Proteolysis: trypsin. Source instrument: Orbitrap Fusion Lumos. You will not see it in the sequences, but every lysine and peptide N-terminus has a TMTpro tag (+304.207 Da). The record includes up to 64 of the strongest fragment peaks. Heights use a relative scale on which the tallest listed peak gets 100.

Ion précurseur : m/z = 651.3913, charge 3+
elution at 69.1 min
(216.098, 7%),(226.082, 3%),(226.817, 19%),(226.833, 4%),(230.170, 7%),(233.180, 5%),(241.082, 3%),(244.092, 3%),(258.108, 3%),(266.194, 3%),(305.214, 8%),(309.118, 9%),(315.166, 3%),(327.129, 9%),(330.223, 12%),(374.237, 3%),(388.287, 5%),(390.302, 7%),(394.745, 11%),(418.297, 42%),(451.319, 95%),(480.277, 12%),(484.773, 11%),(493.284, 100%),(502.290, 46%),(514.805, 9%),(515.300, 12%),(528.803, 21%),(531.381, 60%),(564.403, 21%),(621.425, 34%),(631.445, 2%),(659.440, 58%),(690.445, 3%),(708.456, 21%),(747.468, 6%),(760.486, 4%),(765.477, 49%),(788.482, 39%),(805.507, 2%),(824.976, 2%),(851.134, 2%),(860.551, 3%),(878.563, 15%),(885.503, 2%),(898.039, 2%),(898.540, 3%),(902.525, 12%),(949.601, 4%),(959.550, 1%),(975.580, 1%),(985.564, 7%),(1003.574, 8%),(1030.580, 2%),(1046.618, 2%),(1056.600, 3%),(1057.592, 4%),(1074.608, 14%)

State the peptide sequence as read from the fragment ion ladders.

The precursor, m/z 651.3913 with charge state 3+, has neutral mass 1951.152 Da.

y ladder as read from the C-terminus, with water plus a proton (19.018) as the base:
y1 451.319: +432.301 = K(+304.21)
y2 564.403: +113.084 = L/I
y3 621.425: +57.022 = G
y4 708.456: +87.031 = S
y5 765.477: +57.021 = G
y6 878.563: +113.086 = L/I
y7 949.601: +71.038 = A
Delta (MH+ - last y): 1002.56 = a stretch of undetermined residues

We read the b series from the N-terminus, starting from a proton (1.007):
b1 418.297: +417.290 = L/I with the terminal +304.21
b2 531.381: +113.084 = L/I
b3 659.440: +128.059 = Q
b4 788.482: +129.042 = E
b5 902.525: +114.043 = N
b6 1003.574: +101.049 = T
b7 1074.608: +71.034 = A

Record: peptide IIQENTALGSGIK, matched; mass 1951.160 Da, calculated. The masses do not tell L from I, so that choice is not read from the ladders.

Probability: 0.99
Assignments: 216.098: internal NT; 226.082: internal EN-18; 244.092: internal EN; 258.108: internal QE; 305.214: whole tag; 315.166: internal LGSG; 374.237: y5-18^2+; 390.302: a1; 418.297: b1; 451.319: y1; 531.381: b2; 564.403: y2; 621.425: y3; 631.445: a3; 659.440: b3; 690.445: y4-18; 708.456: y4; 747.468: y5-18; 760.486: a4; 765.477: y5; 788.482: b4; 860.551: y6-18; 878.563: y6; 885.503: b5-17; 902.525: b5; 949.601: y7; 975.580: a6; 985.564: b6-18; 1003.574: b6; 1046.618: a7; 1056.600: b7-18; 1057.592: b7-17; 1074.608: b7